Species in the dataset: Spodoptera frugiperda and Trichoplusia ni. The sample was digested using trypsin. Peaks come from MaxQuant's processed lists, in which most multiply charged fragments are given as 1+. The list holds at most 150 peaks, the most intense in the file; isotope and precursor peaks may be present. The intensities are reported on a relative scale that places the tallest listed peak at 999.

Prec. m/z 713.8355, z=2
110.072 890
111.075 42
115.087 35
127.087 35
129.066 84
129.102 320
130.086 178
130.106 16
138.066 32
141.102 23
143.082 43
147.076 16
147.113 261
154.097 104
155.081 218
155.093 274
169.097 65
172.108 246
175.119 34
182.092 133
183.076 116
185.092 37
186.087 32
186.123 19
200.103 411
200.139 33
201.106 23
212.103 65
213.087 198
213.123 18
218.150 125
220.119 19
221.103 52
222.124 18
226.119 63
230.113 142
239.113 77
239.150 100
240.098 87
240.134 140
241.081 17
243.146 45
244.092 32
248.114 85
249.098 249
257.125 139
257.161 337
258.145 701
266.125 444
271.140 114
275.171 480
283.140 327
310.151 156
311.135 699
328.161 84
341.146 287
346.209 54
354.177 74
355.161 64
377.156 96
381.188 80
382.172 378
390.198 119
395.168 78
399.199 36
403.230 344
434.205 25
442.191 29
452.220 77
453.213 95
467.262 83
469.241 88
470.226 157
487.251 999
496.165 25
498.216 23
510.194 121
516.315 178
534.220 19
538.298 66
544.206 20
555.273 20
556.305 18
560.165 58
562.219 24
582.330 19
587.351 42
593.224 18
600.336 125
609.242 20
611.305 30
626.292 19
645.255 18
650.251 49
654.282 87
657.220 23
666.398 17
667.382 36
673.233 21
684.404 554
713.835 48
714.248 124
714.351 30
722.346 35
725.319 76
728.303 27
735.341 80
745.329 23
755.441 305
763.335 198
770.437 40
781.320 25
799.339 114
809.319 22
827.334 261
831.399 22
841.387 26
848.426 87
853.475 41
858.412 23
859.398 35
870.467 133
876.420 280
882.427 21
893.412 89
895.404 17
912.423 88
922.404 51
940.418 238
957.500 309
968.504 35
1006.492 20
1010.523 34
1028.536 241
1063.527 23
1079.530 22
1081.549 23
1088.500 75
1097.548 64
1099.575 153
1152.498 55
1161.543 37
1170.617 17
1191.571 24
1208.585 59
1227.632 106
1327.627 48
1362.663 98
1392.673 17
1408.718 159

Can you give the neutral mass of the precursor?
A neutral mass of 1425.656 Da follows from (m/z − 1.00728) × 2.

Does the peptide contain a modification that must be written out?
Yes. Modification(s): oxidation on M5.

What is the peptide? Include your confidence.
1. HQEDM(ox)GLLPDQK (0.99)

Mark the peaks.
487.251 is y_4 | 110.072 is imm(H) | 258.145 is y_2-NH3 | 275.171 is y_2 | 266.125 is b_2 | 257.161 is y_2-H2O | 129.102 is y_1-H2O | 341.146 is int. PDQ | 876.420 is b_8-CH4SO | 827.334 is b_7 | 147.113 is y_1 | 249.098 is b_2-NH3 | 940.418 is b_8 | 763.335 is b_7-CH4SO | 130.086 is y_1-NH3 | 470.226 is y_4-NH3 | 600.336 is y_5 | 510.194 is b_4 | 390.198 is y_3 | 799.339 is a_7 | 377.156 is b_3-H2O | 912.423 is a_8 | 469.241 is y_4-H2O | 248.114 is b_2-H2O | 395.168 is b_3 | 1088.500 is b_10-CH4SO | 1097.548 is y_10-CH4SO | 1152.498 is b_10 | 922.404 is b_8-H2O | 650.251 is b_6-CH4SO | 713.835 is prec++ | 111.075 is imm(H) iso1 | 853.475 is y_8-CH4SO | 770.437 is y_7 | 1161.543 is y_10 | 968.504 is y_9-CH4SO | 809.319 is b_7-H2O | 582.330 is y_5-H2O | 130.106 is y_1-H2O iso1

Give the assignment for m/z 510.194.
The peak at m/z 510.194 is b_4: the first 4 residues (HQED), charge 1+.

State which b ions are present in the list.
b2, b3, b4, b7, b8 and b10.

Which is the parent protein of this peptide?
Elongation factor G, mitochondrial (LOC118273526, A0A9R0ENB6, Spodoptera frugiperda), residues 730 to 741 (other genes whose proteins hold it: 1).

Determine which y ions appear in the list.
y1, y2, y3, y4, y5, y7 and y10.